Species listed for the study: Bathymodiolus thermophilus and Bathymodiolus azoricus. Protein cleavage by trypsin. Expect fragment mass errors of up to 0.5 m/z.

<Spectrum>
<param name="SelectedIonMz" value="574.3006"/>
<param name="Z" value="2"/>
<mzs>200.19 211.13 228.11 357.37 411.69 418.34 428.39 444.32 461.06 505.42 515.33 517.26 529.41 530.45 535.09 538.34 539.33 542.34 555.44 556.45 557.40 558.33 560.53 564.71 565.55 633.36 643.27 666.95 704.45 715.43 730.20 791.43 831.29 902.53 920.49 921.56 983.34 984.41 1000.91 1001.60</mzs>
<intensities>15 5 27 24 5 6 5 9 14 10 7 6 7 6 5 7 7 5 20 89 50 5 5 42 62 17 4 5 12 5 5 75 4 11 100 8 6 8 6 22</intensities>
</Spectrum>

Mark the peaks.
a2 at 200.19 | b2-NH3 at 211.13 | b2 at 228.11 | b3 at 357.37 | y4 at 418.34 | b4 at 444.32 | y9^2 at 461.06 | y5 at 505.42 | b5 at 515.33 | y10^2 at 517.26 | prec-H2O^2 at 565.55 | y6 at 633.36 | b6 at 643.27 | y7 at 704.45 | y8 at 791.43 | b9 at 902.53 | y9 at 920.49 | y9 isotope at 921.56 | b10 at 1001.60

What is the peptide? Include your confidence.
NLESAQSTAVK
Reliability: very high

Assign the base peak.
That's y9 at m/z 920.49, in other words the last 9 residues (ESAQSTAVK), charge 1+.

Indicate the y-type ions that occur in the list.
y4, y5, y6, y7, y8, y9 and y10.

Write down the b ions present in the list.
b2, b3, b4, b5, b6, b9 and b10.

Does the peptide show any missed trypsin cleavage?
No missed cleavages.